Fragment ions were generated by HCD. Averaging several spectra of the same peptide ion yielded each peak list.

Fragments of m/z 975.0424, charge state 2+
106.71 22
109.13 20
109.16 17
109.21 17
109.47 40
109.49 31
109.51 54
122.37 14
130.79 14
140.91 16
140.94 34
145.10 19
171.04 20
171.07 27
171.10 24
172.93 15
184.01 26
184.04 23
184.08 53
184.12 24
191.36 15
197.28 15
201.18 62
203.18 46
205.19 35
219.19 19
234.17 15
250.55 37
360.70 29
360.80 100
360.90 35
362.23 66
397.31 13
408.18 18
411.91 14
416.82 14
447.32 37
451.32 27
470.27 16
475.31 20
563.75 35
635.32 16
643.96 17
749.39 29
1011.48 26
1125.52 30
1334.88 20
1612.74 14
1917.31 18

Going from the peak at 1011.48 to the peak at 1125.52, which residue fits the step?
The gap is 114.04, which matches asparagine (N), residue mass 114.04.

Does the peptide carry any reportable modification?
Yes, it is modified: an iTRAQ 8-plex tag on the N-terminus, carbamidomethylation on C3, deamidation on N7 and an iTRAQ 8-plex tag on K12.

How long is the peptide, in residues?
12 residues long.

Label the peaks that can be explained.
451.32: y1 | 362.23: b1 | 475.31: b2 | 749.39: b5 | 1011.48: b7 | 1125.52: b8 | 447.32: a2

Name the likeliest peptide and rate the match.
[iTRAQ8plex]-GLC[Carbamidomethyl]GGFN[Deamidated]NFIIK[iTRAQ8plex]
How sure: 90%
Lower-ranked matches: [iTRAQ8plex]-GLC[Carbamidomethyl]GGFNN[Deamidated]FIIK[iTRAQ8plex] 5%

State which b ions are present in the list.
b1, b2, b5, b7 and b8.

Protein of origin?
ATP synthase gamma chain 1, chloroplastic (ATPC1, Q01908), residues 137 to 148.